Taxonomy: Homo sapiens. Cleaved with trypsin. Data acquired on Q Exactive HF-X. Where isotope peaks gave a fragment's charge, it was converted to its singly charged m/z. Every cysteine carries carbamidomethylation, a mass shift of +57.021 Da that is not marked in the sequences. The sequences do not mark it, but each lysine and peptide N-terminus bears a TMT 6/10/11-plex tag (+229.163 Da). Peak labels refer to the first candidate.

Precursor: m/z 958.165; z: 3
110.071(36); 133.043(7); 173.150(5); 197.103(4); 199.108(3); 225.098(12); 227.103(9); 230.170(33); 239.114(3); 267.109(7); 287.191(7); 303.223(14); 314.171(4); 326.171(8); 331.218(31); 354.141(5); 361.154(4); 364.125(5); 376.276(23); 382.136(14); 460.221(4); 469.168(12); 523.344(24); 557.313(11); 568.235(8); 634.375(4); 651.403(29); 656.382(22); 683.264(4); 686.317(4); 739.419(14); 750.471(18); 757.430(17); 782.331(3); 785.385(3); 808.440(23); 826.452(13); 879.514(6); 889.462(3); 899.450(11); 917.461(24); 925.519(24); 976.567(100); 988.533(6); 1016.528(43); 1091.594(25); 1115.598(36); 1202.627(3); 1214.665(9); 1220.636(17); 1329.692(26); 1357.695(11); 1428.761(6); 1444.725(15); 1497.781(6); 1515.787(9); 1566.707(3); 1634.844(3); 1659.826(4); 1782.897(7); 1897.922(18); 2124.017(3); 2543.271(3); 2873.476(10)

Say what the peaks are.
376.276 y1 +K
523.344 y2 +F
651.403 y3 +Q
750.471 y4 +V
879.514 y5 +E
976.567 y6 +P
1091.594 y7 +D
1220.636 y8 +E
1357.695 y9 +H
1444.725 y10 +S
331.218 b1 +T
557.313 b3 +PE
656.382 b4 +V
757.430 b5 +T
917.461 b6 +C
1016.528 b7 +V
1115.598 b8 +V
1214.665 b9 +V
1329.692 b10 +D
1428.761 b11 +V
1515.787 b12 +S
634.375 y3-NH3
1202.627 y8-H2O
739.419 b5-H2O
899.450 b6-H2O
1497.781 b12-H2O
1634.844 b13-H2O
303.223 a1
889.462 a6
988.533 a7
197.103 internal SH-CO
199.108 internal PE-CO
225.098 internal SH
227.103 internal PE
239.114 internal HE-CO
267.109 internal HE
314.171 internal VVD
326.171 internal PEV
354.141 internal SHE
361.154 internal VTC
364.125 internal HED-H2O
382.136 internal HED
460.221 internal VTCV
469.168 internal SHED
686.317 internal PEVTCV
110.071 immonium H
133.043 immonium C(cam)
230.170 cleaved tag

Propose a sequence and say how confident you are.
TPEVTCVVVDVSHEDPEVQFK
Estimated confidence: 99%

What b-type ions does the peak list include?
b1, b3, b4, b5, b6, b7, b8, b9, b10, b11 and b12.

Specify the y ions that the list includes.
y1, y2, y3, y4, y5, y6, y7, y8, y9 and y10.

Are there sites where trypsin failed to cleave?
No missed sites.

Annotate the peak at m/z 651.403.
m/z 651.403 represents y3, namely the last 3 residues (QFK), charge 1+.